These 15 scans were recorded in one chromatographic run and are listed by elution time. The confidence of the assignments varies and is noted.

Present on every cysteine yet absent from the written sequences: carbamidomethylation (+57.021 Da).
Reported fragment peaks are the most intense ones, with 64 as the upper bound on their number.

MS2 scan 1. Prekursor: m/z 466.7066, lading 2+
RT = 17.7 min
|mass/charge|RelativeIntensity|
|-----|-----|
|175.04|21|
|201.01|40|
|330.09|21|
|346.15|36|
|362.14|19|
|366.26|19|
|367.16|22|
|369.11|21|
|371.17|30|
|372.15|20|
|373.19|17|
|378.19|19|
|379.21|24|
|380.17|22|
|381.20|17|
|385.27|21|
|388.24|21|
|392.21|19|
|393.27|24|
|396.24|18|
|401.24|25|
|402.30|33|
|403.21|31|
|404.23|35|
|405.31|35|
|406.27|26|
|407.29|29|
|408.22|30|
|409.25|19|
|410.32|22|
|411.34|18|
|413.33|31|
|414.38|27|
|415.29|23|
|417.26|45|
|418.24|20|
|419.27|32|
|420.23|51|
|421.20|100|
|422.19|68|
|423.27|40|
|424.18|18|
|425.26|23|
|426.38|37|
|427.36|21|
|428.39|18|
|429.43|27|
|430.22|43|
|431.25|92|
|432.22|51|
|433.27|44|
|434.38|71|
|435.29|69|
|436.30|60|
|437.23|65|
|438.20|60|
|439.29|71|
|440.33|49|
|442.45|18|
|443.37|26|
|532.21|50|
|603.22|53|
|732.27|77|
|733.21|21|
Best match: AEEADAGNR (prob. 0.95)
Fragment assignments: y1 175.04, b2 201.01, b3 330.09, y3 346.15, b4 401.24, y4 417.26, y8++ 431.25, y5 532.21, y6 603.22, y7 732.27, y7 isotope 733.21

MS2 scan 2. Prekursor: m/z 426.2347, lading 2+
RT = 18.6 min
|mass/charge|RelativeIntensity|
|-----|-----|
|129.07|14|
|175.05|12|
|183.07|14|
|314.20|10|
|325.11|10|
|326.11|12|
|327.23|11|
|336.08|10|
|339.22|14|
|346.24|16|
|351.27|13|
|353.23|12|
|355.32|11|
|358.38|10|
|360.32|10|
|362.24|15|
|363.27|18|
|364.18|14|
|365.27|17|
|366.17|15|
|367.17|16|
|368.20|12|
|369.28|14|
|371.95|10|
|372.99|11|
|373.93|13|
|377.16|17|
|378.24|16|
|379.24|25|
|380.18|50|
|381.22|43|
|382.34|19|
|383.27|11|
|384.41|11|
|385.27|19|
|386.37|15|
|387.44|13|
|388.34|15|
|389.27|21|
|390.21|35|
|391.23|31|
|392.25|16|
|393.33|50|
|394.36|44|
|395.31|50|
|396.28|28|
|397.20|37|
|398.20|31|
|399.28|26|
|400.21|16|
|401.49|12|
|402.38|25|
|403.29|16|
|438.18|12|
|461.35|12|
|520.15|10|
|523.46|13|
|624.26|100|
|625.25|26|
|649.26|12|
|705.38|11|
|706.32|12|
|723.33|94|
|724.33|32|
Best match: KVGEYQK (prob. 0.25)
Fragment assignments: y1-H2O 129.07, y3 438.18, y5 624.26, y5 isotope 625.25, b6 705.38, y6 723.33, y6 isotope 724.33

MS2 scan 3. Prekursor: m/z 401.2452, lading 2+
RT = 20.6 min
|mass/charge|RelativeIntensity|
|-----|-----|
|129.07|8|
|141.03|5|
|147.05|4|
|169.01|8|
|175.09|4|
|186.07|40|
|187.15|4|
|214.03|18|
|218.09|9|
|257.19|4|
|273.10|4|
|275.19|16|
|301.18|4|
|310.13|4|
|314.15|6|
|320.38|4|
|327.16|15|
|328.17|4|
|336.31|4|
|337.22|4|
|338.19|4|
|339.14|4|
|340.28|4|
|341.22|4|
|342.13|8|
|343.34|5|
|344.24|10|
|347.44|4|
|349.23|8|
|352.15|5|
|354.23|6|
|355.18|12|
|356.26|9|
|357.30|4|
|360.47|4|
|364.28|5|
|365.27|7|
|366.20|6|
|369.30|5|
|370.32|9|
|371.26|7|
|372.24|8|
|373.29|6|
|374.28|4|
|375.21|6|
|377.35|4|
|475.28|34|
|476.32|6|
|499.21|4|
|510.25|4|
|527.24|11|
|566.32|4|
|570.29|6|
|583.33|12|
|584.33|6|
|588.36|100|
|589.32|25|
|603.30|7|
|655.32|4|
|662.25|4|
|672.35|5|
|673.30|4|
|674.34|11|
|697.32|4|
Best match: NVLAEKK (prob. 0.75)
Fragment assignments: y1-H2O 129.07, y1 147.05, a2 186.07, b2 214.03, y2-H2O 257.19, y2 275.19, b3-NH3 310.13, b3 327.16, y6++ 344.24, y4 475.28, y4 isotope 476.32, b5-NH3 510.25, b5 527.24, y5 588.36, y5 isotope 589.32, b6 655.32

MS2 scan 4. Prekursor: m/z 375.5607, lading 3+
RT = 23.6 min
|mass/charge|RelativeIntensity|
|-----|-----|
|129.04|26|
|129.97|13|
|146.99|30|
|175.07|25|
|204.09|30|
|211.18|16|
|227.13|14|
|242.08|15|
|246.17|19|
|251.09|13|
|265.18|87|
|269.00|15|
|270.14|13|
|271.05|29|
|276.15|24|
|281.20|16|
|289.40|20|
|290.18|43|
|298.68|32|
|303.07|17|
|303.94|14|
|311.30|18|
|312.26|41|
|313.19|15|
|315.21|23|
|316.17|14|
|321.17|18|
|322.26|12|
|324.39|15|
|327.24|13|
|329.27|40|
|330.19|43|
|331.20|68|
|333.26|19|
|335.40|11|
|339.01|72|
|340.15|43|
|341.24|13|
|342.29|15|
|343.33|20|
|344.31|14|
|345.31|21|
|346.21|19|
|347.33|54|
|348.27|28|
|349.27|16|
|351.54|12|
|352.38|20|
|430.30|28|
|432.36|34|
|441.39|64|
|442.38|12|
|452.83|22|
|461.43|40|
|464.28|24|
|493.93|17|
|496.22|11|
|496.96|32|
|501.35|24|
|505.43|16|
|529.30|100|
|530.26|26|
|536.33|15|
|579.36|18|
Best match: KKLPEPVEGK (prob. 0.90)
Fragment assignments: y1-H2O or b2++ 129.04, y1 146.99, y2 204.09, y5++ 265.18, b5++ 298.68, y3 333.26, a3 342.29, b6++ 347.33, y4 432.36, b8++ 461.43, y5 529.30, y5 isotope 530.26

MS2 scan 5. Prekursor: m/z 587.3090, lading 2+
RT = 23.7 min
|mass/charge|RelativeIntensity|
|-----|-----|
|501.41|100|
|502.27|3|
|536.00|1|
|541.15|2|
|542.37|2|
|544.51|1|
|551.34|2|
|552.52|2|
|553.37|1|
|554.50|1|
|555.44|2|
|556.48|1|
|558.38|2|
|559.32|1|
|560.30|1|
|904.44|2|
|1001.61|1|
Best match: TAPPASGATTATK (prob. 0.50)
Fragment assignments: y11++ 501.41

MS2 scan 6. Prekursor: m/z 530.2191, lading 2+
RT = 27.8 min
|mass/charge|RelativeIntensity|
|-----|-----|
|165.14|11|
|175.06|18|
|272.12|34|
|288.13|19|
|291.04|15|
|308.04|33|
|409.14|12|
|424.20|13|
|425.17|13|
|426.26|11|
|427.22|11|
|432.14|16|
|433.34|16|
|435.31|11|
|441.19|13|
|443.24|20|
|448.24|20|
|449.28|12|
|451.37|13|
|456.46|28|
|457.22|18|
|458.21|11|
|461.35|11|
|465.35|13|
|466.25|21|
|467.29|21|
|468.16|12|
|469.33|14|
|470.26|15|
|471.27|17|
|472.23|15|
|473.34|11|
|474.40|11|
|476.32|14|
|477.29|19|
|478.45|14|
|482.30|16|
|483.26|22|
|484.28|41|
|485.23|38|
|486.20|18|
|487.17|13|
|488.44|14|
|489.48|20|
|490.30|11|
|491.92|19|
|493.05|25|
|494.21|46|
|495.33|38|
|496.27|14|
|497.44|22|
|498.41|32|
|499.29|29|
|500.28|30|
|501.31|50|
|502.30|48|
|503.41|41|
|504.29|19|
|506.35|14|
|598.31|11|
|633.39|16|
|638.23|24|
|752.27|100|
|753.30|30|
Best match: FCNDNYAR (prob. 0.70)
Fragment assignments: y1 175.06, b2 308.04, y3 409.14, y5 638.23, y6 752.27, y6 isotope 753.30

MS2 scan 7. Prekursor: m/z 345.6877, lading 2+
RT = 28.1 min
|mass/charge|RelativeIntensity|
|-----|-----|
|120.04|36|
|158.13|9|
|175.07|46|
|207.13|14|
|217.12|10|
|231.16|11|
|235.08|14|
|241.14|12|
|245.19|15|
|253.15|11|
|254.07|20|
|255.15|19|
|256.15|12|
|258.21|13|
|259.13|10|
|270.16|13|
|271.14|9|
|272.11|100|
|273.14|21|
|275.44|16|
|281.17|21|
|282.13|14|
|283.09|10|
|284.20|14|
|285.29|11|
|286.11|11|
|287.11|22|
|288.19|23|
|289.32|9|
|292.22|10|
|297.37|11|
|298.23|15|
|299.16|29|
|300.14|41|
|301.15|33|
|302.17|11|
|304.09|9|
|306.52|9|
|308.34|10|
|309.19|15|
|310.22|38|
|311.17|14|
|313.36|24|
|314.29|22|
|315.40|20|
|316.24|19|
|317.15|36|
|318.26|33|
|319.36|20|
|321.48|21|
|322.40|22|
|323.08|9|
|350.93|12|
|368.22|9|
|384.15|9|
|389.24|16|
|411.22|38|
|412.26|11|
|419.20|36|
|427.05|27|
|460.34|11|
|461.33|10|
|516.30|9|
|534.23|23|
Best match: not identified

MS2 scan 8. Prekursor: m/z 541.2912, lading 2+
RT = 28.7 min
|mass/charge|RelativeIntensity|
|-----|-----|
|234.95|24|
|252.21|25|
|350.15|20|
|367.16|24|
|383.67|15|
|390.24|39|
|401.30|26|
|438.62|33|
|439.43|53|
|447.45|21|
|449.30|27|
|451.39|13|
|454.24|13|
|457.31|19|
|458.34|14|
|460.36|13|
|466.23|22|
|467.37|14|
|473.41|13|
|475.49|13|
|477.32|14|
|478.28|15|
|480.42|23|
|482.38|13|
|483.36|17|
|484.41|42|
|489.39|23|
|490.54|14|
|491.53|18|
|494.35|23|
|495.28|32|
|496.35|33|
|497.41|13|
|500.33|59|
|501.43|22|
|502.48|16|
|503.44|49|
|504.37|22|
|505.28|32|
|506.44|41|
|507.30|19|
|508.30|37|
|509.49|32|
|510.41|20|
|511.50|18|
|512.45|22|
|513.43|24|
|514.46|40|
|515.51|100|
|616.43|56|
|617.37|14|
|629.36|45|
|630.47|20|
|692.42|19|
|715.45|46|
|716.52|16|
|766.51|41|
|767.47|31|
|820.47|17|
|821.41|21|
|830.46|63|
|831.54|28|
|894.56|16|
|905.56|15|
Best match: NHDVLISQR (prob. 0.99)
Fragment assignments: b2 or y4++ 252.21, b3-NH3 350.15, b3 367.16, y3 390.24, b4 466.23, y8++ 484.41, y4 503.44, y4 isotope 504.37, y5 616.43, y5 isotope 617.37, b6 692.42, y6 715.45, y6 isotope 716.52, y7 830.46, y7 isotope 831.54

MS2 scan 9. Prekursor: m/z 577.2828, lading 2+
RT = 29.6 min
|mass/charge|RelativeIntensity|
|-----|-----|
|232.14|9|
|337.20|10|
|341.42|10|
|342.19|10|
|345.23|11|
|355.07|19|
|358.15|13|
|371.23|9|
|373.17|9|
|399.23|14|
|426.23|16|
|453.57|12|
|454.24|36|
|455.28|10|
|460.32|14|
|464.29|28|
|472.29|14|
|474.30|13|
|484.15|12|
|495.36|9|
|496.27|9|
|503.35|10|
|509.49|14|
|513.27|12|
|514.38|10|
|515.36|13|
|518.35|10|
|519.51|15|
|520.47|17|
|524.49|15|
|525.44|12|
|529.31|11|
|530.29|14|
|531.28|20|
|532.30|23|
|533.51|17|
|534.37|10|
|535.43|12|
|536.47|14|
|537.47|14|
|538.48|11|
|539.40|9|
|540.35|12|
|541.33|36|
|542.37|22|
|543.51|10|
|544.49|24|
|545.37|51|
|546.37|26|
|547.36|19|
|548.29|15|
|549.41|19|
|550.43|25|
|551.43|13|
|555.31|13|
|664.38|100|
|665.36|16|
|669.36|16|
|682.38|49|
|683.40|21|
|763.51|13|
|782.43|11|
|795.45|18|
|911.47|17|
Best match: ESSSVSLSTEK (prob. 0.65)
Fragment assignments: b4-H2O 373.17, y4 464.29, b5-H2O 472.29, y6 664.38, y6 isotope 665.36, y7 763.51

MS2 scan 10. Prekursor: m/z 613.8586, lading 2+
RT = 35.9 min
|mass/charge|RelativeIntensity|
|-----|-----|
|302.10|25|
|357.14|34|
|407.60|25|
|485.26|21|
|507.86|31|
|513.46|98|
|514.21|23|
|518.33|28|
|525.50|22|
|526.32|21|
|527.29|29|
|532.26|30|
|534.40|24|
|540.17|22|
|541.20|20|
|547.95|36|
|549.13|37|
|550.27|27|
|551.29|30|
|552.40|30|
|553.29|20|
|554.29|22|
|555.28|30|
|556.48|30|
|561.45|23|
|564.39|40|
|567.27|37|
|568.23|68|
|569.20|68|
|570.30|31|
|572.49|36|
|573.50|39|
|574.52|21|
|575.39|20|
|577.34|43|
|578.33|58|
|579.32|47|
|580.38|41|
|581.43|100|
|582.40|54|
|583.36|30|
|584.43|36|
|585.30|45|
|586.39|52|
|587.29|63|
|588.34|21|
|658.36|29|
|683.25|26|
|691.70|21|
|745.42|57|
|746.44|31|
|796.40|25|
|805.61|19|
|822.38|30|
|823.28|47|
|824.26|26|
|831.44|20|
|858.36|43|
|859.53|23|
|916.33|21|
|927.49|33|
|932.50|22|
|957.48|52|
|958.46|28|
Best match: no reliable match

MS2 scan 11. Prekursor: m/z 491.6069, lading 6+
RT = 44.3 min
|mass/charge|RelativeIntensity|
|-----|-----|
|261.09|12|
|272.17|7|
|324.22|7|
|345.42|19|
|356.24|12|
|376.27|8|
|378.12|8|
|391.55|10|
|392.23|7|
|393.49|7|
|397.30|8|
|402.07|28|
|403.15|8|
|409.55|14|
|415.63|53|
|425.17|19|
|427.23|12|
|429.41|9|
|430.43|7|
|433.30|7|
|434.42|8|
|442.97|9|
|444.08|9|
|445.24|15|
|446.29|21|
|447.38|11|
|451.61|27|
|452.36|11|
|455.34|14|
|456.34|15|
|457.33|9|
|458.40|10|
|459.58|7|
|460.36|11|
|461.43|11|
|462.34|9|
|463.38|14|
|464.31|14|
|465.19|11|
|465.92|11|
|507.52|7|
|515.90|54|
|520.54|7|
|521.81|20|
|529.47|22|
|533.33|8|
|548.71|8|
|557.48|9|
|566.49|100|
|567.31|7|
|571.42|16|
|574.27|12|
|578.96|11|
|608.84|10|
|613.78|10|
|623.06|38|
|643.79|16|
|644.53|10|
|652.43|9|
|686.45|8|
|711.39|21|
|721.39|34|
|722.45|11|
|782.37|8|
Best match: unknown

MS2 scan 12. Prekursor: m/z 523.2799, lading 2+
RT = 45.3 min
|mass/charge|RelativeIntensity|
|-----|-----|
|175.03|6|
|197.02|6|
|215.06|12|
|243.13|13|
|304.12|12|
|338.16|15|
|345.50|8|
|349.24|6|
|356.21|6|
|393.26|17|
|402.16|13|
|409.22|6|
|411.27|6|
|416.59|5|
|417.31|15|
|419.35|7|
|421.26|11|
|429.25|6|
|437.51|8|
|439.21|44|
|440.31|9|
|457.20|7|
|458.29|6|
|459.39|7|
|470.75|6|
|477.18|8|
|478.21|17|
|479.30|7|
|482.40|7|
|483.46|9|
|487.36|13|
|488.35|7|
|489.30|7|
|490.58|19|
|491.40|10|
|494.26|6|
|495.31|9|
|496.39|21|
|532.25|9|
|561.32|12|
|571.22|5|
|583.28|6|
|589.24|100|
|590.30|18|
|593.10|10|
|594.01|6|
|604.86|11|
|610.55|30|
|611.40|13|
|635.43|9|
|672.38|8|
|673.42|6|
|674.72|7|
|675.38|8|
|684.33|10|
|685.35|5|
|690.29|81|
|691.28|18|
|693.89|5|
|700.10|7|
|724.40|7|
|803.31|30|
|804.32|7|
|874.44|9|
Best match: ELLTGDLER (prob. 0.99)
Fragment assignments: y1 175.03, a2 215.06, b2 243.13, y2 304.12, b3-H2O 338.16, b3 356.21, y7++ 402.16, y3 417.31, a4 429.25, b4-H2O 439.21, b4-H2O isotope 440.31, b4 457.20, y4 532.25, y5-H2O 571.22, y5 589.24, y5 isotope 590.30, y6-H2O 672.38, y6 690.29, y6 isotope 691.28, b7-H2O 724.40, y7 803.31, y7 isotope 804.32

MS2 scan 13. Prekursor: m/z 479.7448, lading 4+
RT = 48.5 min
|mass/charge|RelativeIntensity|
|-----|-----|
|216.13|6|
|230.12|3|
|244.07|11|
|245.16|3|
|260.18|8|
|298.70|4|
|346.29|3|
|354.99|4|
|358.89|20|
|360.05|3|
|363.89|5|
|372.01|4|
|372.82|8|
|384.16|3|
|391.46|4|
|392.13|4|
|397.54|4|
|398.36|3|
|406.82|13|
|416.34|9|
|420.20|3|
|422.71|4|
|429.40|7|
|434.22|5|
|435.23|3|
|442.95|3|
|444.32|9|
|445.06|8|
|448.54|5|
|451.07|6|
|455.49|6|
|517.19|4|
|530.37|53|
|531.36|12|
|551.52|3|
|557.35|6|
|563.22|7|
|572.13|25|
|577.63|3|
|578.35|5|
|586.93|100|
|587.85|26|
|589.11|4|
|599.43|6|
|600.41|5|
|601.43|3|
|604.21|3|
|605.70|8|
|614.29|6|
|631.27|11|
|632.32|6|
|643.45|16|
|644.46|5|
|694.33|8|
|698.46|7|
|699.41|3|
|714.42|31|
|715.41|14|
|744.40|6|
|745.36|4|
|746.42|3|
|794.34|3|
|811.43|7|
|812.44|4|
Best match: no confident match

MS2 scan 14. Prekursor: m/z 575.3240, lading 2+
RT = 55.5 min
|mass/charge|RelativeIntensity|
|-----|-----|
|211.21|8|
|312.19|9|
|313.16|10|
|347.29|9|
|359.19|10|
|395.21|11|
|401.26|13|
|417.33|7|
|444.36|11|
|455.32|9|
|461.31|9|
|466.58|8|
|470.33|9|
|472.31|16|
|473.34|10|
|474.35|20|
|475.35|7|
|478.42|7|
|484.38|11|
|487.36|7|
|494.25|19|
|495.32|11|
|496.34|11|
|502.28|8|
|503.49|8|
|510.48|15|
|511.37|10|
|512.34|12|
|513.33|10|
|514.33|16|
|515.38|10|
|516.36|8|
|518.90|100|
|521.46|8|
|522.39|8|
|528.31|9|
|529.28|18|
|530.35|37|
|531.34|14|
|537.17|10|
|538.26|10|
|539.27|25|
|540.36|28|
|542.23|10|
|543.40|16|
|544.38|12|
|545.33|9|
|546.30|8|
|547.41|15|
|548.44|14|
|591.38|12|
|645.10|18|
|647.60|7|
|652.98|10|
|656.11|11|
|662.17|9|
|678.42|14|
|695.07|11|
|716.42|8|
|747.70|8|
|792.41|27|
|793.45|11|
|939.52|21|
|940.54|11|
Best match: IPFNIAVYGR (prob. 0.90)
Fragment assignments: b2 211.21, y3 395.21, a4 444.36, b4-NH3 455.32, y8++ 470.33, b4 472.31, y4 494.25, y9++ 518.90, y6 678.42, y7 792.41, y7 isotope 793.45, y8 939.52, y8 isotope 940.54

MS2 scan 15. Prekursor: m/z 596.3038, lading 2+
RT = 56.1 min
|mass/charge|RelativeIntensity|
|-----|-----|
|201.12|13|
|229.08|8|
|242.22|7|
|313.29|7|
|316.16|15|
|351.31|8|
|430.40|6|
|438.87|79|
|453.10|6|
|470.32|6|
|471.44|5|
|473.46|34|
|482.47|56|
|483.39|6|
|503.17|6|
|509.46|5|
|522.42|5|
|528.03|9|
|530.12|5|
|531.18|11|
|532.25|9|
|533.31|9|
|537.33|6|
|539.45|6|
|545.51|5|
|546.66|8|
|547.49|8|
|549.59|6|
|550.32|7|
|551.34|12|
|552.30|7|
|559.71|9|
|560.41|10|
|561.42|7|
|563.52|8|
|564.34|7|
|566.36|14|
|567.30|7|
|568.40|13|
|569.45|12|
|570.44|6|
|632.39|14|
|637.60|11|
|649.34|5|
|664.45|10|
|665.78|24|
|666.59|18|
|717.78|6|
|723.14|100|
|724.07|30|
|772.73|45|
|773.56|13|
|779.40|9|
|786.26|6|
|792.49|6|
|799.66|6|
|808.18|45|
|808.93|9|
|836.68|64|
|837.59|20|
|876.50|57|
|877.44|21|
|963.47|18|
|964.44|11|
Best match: DLSPFTNLER (prob. 0.80)
Fragment assignments: a2 201.12, b2 229.08, b3 316.16, y7++ 438.87, y8++ 482.47, y4 531.18, b5 560.41, y5 632.39, y6 779.40, y7 876.50, y7 isotope 877.44, y8 963.47, y8 isotope 964.44

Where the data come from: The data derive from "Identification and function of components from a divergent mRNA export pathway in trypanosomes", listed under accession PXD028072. In terms of species, the sample is from Trypanosoma cruzi Dm28c. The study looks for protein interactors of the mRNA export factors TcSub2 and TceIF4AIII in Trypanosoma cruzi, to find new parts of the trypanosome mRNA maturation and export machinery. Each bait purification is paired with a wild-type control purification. The protease used was trypsin. Analysis was carried out on LTQ Orbitrap XL ETD. Fragment m/z values are accurate only to about 0.5.